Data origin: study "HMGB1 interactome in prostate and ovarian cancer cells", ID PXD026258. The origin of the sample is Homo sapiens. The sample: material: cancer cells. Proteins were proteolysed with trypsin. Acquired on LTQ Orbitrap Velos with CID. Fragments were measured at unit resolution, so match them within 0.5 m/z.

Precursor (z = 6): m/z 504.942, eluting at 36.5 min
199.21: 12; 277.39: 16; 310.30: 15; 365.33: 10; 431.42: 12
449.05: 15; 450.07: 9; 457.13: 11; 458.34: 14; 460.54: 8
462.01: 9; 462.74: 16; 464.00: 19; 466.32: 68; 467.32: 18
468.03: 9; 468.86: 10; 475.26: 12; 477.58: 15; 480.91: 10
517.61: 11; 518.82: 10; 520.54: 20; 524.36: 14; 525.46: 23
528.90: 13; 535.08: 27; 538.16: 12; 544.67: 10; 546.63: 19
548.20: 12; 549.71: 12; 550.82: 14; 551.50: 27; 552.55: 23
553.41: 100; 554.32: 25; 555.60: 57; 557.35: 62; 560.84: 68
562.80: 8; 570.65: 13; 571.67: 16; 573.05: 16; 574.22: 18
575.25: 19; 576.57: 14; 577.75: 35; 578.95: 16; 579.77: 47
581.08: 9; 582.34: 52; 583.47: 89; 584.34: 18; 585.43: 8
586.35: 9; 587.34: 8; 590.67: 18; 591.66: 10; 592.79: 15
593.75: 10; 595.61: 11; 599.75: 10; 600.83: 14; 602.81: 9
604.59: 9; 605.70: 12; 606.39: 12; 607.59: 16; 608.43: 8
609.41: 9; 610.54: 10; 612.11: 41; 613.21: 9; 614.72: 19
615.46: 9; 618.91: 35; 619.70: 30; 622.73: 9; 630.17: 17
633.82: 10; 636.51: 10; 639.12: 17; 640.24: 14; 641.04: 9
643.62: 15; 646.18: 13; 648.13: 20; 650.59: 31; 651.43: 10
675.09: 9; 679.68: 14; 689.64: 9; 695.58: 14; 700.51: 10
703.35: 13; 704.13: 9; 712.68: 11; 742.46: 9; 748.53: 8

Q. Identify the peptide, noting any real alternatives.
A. LIKVHLDKAQQNNVEHKVETFSGVYK
Confidence: strong, 95%
Other contenders: n/a

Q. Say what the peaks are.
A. {"310.30": "y2", "466.32": "y4", "467.32": "y4 isotope", "553.41": "y5", "554.32": "y5 isotope", "577.75": "b15^3+", "700.51": "y6"}

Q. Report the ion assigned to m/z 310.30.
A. The annotation at m/z 310.30 is y2, which stands for the last 2 residues (YK), charge 1+.

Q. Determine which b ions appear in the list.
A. b15.

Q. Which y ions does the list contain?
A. y2, y4, y5 and y6.